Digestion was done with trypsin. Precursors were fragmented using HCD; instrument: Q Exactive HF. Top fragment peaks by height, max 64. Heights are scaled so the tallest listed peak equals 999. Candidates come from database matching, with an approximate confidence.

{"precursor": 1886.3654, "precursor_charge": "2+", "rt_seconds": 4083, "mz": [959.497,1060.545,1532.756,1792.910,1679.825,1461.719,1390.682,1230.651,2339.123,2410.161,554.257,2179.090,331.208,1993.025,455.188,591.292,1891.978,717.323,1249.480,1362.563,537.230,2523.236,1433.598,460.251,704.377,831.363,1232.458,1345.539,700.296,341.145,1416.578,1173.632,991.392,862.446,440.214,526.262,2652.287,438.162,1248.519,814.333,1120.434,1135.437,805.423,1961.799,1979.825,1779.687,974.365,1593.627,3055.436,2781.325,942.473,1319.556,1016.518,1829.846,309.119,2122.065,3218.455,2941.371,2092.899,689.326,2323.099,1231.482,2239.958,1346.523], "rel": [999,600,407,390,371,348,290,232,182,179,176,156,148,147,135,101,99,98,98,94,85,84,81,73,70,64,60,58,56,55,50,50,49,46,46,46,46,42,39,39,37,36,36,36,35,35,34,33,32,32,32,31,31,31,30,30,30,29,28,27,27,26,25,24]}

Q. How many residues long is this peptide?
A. 34 residues long.

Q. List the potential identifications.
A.
#1 NPDQVYNC(cam)EELAC(cam)GETVLFAAC(cam)GITPGTLMEGVR [almost certain, 99%]

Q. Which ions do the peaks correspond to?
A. 309.119 b3-H2O; 331.208 y3; 341.145 internal PDQ; 438.162 b4-NH3; 440.214 internal PDQV; 455.188 b4; 460.251 y4; 526.262 a5; 537.230 b5-NH3; 554.257 b5; 591.292 y5; 689.326 a6; 700.296 b6-NH3; 704.377 y6; 717.323 b6; 805.423 y7; 814.333 b7-NH3; 831.363 b7; 862.446 y8; 942.473 y9-NH3; 959.497 y9; 974.365 b8-NH3; 991.392 b8; 1060.545 y10; 1120.434 b9; 1173.632 y11; 1230.651 y12; 1232.458 b10-NH3; 1249.480 b10; 1345.539 b11-NH3; 1362.563 b11; 1390.682 y13; 1416.578 b12-NH3; 1433.598 b12; 1461.719 y14; 1532.756 y15; 1593.627 b13; 1679.825 y16; 1779.687 b15; 1792.910 y17; 1891.978 y18; 1961.799 b17-H2O; 1979.825 b17; 1993.025 y19; 2092.899 b18; 2122.065 y20; 2179.090 y21; 2239.958 b19; 2339.123 y22; 2410.161 y23; 2523.236 y24; 2652.287 y25; 2781.325 y26; 2941.371 y27; 3218.455 y29

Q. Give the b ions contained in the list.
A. b4, b5, b6, b7, b8, b9, b10, b11, b12, b13, b15, b17, b18 and b19.

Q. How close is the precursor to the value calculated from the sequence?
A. Calculated m/z: 1886.3597; error: +3.0 ppm.

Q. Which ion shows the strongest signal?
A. The annotation at m/z 959.497 is y9, which stands for the last 9 residues (PGTLMEGVR), charge 1+.